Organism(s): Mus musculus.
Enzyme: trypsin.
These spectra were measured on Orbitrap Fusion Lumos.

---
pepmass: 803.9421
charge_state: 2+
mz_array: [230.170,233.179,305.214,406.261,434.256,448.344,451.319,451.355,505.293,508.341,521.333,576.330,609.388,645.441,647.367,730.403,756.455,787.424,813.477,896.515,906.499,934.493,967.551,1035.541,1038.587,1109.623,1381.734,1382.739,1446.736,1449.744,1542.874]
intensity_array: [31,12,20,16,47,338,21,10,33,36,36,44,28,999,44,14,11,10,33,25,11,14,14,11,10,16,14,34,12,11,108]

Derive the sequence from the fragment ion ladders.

The 2+ precursor at m/z 803.9421 corresponds to a neutral mass of 1605.870 Da.

From the C-terminus, the y series, with water plus one proton (19.018) as its origin:
y1 451.319: +432.301 = K(+304.21)
y2 508.341: +57.022 = G
y3 609.388: +101.047 = T
y4 756.455: +147.067 = F
y5 813.477: +57.022 = G
Gap from the last y ion to MH+: 793.40 = residues not identified by this step

Beginning at a proton (1.007), read the b ions from the N-terminus:
b1 434.256: +433.249 = E with the terminal +304.21
b2 505.293: +71.037 = A
b3 576.330: +71.037 = A
b4 647.367: +71.037 = A

Between the cleavages of b 647.367 and y 813.477, by the precursor mass: 147.04 = M(+15.99)

So the match is [TMTpro]-EAAAM[Oxidation]GFTGK[TMTpro], and its mass works out to 1605.868 Da.

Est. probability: 0.99
Ions assigned: 451.319 is y1, 508.341 is y2, 609.388 is y3, 756.455 is y4, 813.477 is y5, 434.256 is b1, 505.293 is b2, 576.330 is b3, 647.367 is b4, 896.515 is y6-CH4SO, 967.551 is y7-CH4SO, 1038.587 is y8-CH4SO, 1109.623 is y9-CH4SO, 730.403 is b5-CH4SO, 787.424 is b6-CH4SO, 934.493 is b7-CH4SO, 1035.541 is b8-CH4SO, 406.261 is a1, 305.214 is intact tag